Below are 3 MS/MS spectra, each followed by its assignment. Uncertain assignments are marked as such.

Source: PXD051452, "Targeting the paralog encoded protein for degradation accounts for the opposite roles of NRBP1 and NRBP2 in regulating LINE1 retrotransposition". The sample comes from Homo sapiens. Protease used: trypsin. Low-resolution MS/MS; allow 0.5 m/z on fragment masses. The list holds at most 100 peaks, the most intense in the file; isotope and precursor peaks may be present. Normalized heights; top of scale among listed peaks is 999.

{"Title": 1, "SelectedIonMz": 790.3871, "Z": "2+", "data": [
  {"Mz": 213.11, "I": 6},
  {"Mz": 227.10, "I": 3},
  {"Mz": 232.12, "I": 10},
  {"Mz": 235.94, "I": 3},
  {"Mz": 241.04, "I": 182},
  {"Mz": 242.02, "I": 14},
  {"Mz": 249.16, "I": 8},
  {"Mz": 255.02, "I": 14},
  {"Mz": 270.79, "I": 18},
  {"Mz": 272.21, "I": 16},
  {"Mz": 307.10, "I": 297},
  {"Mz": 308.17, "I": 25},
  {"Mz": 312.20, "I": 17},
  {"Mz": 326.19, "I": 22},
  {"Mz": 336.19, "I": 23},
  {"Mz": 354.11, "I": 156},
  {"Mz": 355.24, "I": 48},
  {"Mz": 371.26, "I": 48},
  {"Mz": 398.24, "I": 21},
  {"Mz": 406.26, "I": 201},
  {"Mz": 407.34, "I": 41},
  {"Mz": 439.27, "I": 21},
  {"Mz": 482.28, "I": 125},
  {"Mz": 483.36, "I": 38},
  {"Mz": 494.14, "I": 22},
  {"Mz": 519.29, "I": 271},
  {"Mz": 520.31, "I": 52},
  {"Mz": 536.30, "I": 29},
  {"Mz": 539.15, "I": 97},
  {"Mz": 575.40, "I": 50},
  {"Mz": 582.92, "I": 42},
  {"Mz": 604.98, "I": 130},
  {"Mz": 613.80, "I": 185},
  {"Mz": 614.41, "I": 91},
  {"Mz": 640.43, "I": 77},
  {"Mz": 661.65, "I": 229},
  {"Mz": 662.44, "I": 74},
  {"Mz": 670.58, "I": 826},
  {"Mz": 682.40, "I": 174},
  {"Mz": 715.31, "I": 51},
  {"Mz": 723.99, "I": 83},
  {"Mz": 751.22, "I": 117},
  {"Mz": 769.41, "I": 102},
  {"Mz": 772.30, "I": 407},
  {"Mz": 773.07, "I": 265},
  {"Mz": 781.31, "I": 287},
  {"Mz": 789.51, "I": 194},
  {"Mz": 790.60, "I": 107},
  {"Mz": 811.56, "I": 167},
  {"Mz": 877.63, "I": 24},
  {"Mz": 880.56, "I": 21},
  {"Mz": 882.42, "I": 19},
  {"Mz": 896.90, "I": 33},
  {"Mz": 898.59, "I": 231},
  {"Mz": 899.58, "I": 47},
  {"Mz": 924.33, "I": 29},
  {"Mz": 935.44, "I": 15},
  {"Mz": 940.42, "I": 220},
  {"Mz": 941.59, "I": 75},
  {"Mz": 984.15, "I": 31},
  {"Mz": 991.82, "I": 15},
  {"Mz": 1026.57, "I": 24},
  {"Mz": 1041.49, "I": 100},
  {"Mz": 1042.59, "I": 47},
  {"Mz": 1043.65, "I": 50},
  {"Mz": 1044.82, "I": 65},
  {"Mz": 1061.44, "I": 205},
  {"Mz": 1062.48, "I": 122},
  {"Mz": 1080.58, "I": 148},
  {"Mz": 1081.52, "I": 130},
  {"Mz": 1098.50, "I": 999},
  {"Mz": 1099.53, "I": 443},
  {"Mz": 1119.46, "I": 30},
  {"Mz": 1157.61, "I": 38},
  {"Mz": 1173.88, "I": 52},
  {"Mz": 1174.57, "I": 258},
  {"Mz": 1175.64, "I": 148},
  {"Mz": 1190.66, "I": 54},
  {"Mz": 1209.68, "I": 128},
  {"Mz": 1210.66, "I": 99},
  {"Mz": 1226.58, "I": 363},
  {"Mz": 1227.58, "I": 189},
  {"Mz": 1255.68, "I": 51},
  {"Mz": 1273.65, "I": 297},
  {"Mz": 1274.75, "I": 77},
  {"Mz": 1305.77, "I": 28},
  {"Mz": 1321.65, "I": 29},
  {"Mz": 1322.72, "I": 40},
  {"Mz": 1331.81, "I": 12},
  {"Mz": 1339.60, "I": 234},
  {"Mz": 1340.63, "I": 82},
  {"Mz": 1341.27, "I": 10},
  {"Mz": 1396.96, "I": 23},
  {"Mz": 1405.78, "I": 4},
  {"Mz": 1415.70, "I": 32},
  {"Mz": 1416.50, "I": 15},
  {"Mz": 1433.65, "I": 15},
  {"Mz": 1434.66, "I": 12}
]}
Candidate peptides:
#1 [Delta:H(2)C(2)]-DVLQGTEEYLVC[Carbamidomethyl]K: 0.85
#2 something unlisted: 0.15
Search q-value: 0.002
What each peak is:
213.11	a_2
241.04	b_2
307.10	y_2
326.19	a_3
336.19	b_3-H2O
354.11	b_3
355.24	b_3 isotope
406.26	y_3
407.34	y_3 isotope
482.28	b_4
483.36	b_4 isotope
519.29	y_4
520.31	y_4 isotope
539.15	b_5
604.98	y_10-H2O++
613.80	y_10++
640.43	b_6
670.58	y_11++
682.40	y_5
769.41	b_7
781.31	p-H2O++
940.42	y_7
941.59	y_7 isotope
1041.49	y_8
1042.59	y_8 isotope
1061.44	b_9
1062.48	b_9 isotope
1080.58	y_9-H2O
1098.50	y_9
1099.53	y_9 isotope
1157.61	b_10-NH3
1174.57	b_10
1175.64	b_10 isotope
1226.58	y_10
1227.58	y_10 isotope
1255.68	b_11-H2O
1273.65	b_11
1274.75	b_11 isotope
1321.65	y_11-H2O
1322.72	y_11-NH3
1339.60	y_11
1340.63	y_11 isotope
1415.70	b_12-H2O
1433.65	b_12
1434.66	b_12 isotope

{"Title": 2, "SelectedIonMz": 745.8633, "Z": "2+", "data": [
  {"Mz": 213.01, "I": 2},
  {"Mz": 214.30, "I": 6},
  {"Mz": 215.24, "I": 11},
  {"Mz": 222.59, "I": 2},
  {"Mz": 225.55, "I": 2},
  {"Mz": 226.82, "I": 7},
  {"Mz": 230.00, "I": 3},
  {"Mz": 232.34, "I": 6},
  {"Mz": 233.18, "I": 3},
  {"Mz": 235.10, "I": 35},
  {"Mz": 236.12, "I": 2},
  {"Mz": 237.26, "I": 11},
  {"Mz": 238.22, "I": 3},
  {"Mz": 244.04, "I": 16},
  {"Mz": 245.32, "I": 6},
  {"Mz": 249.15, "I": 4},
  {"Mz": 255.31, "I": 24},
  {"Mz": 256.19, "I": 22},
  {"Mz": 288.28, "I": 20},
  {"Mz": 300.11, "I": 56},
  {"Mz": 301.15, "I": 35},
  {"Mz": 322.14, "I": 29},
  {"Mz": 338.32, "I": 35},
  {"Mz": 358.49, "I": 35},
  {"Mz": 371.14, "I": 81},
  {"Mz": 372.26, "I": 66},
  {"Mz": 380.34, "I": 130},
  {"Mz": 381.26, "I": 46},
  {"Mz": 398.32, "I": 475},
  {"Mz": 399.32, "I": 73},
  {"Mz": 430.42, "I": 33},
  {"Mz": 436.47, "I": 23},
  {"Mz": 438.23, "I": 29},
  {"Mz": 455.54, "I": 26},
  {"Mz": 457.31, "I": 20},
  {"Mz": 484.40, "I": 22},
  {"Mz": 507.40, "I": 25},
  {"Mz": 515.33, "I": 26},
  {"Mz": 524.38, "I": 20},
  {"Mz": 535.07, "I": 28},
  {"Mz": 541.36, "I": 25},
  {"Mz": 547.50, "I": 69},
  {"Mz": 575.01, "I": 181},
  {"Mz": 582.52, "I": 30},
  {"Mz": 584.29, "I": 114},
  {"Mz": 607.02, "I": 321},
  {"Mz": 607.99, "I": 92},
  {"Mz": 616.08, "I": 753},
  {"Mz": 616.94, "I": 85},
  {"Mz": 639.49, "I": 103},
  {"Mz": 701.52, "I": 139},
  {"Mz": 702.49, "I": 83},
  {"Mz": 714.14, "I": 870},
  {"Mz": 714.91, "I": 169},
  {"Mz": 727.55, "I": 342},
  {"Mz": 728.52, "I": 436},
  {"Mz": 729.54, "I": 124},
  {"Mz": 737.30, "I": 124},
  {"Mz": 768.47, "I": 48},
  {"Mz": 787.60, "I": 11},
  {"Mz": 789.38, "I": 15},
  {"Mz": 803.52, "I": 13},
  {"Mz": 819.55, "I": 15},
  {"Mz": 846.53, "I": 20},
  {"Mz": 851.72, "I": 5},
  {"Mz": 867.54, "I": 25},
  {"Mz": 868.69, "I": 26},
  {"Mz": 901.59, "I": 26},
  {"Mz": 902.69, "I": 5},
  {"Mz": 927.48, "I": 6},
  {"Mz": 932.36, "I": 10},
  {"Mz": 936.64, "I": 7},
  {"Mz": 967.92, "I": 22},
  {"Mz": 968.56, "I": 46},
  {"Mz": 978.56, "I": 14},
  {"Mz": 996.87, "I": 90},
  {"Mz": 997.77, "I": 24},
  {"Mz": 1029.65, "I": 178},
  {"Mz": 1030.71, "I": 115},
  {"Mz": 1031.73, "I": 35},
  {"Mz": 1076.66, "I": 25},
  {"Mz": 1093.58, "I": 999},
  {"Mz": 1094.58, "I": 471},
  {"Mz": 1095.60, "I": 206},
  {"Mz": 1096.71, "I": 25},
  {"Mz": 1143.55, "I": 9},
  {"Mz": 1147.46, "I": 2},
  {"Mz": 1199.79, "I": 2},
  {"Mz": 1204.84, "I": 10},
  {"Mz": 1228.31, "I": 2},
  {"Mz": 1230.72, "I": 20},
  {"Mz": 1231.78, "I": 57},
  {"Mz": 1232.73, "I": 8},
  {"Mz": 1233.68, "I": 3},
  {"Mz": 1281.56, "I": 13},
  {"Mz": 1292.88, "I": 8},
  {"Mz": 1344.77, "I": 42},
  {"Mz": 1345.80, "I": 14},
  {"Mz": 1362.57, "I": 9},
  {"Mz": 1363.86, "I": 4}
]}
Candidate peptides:
#1 FLHPEVTE[Methyl]TM[Oxidation]EK: 0.70
#2 FLHPE[Methyl]VTETM[Oxidation]EK: 0.10
#3 something unlisted: 0.20
What each peak is (first sequence):
380.34	b_3-H2O
381.26	b_3-H2O isotope
398.32	b_3
399.32	b_3 isotope
507.40	y_4-NH3
547.50	y_9++
607.02	y_10-H2O++
616.08	y_10++
768.47	y_6
867.54	y_7
1076.66	y_9-NH3
1093.58	y_9
1094.58	y_9 isotope
1230.72	y_10
1344.77	b_11
1345.80	b_11 isotope

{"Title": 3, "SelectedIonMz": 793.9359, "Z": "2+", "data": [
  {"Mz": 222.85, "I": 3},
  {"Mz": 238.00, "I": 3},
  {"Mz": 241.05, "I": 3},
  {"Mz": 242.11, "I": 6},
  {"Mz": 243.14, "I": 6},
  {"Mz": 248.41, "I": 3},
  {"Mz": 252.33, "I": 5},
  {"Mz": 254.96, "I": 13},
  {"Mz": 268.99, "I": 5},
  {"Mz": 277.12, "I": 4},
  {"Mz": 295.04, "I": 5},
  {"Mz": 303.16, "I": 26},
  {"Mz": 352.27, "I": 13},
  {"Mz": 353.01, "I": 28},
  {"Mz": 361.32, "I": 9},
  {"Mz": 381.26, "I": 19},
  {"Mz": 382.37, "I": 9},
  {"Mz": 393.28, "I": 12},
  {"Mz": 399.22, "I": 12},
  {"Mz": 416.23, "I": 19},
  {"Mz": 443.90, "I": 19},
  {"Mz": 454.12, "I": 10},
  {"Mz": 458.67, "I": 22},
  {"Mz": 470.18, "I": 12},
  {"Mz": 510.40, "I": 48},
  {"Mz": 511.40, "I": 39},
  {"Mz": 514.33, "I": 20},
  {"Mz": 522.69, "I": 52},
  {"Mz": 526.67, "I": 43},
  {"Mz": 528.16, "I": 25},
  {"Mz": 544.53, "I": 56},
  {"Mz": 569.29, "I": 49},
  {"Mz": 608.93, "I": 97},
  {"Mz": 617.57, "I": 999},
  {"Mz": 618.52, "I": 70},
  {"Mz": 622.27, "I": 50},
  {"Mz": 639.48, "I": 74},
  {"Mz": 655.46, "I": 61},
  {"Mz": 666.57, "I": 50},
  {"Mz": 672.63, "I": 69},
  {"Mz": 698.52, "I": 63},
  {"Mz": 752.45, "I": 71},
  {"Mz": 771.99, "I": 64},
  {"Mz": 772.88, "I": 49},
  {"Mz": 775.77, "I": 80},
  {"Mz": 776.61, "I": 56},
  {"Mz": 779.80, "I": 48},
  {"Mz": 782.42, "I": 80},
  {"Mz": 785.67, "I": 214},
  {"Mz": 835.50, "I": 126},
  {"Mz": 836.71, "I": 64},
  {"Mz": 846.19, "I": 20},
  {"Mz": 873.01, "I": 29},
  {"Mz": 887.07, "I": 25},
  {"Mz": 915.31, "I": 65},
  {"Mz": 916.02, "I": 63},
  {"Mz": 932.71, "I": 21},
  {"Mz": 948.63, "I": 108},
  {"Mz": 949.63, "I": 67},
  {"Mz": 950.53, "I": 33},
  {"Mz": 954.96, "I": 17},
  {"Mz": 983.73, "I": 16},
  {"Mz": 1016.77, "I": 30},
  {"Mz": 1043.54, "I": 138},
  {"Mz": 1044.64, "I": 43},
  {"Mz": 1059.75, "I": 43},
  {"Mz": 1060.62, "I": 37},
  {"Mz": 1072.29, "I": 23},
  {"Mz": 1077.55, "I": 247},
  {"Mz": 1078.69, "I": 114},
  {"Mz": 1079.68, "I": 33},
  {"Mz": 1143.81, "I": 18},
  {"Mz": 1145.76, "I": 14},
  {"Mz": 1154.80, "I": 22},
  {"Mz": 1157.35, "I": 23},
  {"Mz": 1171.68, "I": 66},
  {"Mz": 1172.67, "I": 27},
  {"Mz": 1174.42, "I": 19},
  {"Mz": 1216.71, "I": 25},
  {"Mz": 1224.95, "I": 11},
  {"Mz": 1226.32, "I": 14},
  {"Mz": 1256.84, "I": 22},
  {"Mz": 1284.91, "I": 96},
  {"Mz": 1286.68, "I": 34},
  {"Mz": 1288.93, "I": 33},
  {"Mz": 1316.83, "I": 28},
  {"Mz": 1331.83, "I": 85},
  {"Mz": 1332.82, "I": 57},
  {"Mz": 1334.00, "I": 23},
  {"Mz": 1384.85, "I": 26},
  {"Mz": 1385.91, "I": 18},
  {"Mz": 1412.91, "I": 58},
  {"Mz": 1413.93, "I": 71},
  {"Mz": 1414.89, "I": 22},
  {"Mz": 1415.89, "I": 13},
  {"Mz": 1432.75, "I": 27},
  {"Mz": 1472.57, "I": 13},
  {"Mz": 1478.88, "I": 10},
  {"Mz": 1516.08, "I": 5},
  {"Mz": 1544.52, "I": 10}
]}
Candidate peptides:
#1 [Delta:H(2)C(2)]-VIDRELYQQLQR: 0.85
#2 something unlisted: 0.15
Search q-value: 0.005
What each peak is:
303.16	y_2
510.40	b_4
544.53	y_4
617.57	y_9++
622.27	b_5-NH3
639.48	b_5
655.46	y_5-NH3
672.63	y_5
752.45	b_6
835.50	y_6
948.63	y_7
949.63	y_7 isotope
1043.54	b_8
1044.64	b_8 isotope
1059.75	y_8-H2O
1077.55	y_8
1078.69	y_8 isotope
1171.68	b_9
1172.67	b_9 isotope
1216.71	y_9-NH3
1256.84	a_10
1284.91	b_10
1331.83	y_10-NH3
1332.82	y_10-NH3 isotope
1384.85	a_11
1412.91	b_11